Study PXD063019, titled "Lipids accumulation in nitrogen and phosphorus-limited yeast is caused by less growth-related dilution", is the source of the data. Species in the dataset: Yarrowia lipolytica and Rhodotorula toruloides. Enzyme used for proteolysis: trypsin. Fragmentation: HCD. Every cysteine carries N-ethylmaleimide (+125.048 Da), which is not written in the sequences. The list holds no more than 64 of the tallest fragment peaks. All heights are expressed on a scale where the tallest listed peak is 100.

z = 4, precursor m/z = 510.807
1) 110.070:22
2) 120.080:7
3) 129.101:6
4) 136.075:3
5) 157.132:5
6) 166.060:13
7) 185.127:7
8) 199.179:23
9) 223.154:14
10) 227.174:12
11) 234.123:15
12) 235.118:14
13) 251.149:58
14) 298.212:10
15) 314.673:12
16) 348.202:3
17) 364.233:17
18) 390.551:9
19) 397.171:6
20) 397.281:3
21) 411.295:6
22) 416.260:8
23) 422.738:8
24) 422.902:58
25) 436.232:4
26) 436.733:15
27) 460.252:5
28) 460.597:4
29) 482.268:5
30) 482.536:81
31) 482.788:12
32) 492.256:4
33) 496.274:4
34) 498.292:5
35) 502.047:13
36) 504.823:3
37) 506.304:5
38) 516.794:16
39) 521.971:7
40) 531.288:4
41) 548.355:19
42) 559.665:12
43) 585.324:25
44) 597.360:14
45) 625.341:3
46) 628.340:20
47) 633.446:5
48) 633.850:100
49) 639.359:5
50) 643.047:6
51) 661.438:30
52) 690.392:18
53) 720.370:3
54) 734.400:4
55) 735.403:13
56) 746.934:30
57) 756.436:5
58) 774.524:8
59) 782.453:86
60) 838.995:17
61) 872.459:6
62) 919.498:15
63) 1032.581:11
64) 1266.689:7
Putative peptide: LHLLALLPHLYKPDQLR [0.99]
Calculated mass: 2039.2044 Da; Explained intensity: 87%; Bond coverage: 14 of 16; Protein: Salivary gland secretion 1 (FGENESH: predicted gene_14.135, A0A0K3CM42); Residues: 299-315
Fragment ions:
  110.070 immonium H
  136.075 immonium Y
  157.132 internal-LA-28
  185.127 internal-LA
  199.179 internal-LL-28
  223.154 a2
  227.174 internal-LL
  235.118 internal-PH
  251.149 b2
  298.212 internal-LLA
  314.673 y5(2+)
  348.202 internal-LPH
  364.233 b3
  390.551 y9(3+)
  411.295 internal-LLAL
  416.260 y3
  422.902 y10(3+)
  460.252 y7(2+)
  460.597 y11(3+)
  482.536 y16(4+)
  482.788 y16(4+) isotope
  498.292 y12(3+)
  504.823 b9(2+)
  506.304 precursor-18(4+)
  516.794 y8(2+)
  521.971 y13(3+)
  531.288 y4
  548.355 b5
  559.665 y14(3+)
  585.324 y9(2+)
  597.360 y15(3+)
  625.341 y10-17(2+)
  628.340 y5
  633.446 a6
  633.850 y10(2+)
  639.359 internal-PHLYK
  643.047 y16(3+)
  661.438 b6
  690.392 y11(2+)
  746.934 y12(2+)
  756.436 y6
  774.524 b7
  782.453 y13(2+)
  838.995 y14(2+)
  919.498 y7
  1032.581 y8
  1266.689 y10